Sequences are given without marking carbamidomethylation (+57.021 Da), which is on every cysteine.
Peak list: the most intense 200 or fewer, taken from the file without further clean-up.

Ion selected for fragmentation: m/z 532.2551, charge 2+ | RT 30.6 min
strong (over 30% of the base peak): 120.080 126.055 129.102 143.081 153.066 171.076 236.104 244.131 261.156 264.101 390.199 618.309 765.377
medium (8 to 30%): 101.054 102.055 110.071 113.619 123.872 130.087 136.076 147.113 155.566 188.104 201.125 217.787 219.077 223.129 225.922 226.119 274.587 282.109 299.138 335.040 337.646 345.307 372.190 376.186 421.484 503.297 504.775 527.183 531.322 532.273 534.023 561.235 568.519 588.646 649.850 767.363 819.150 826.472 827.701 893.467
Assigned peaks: 147.113 (y1) | 261.156 (y2) | 390.199 (y3) | 618.309 (y5) | 765.377 (y6) | 171.076 (b1) | 299.138 (b2) | 561.235 (b4) | 129.102 (y1-H2O) | 130.087 (y1-NH3) | 244.131 (y2-NH3) | 372.190 (y3-H2O) | 282.109 (b2-NH3) | 143.081 (a1) | 376.186 (int FDL) | 102.055 (immonium E) | 120.080 (immonium F)
Assignment: (+42.01)-QQFDLENK, secure, 99%
Modified residues: acetylation on the N-terminus; Formula: C46H70N12O17; Calculated monoisotopic mass: 1062.4982 Da; Precursor mass error: -2.4 ppm; Bond coverage: 7 of 7; Observed mass: 1062.496 Da; Order not fixed by the main ion series: none

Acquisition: The sample was obtained from Homo sapiens. The peptides result from digestion with trypsin. Peptides were fragmented with HCD.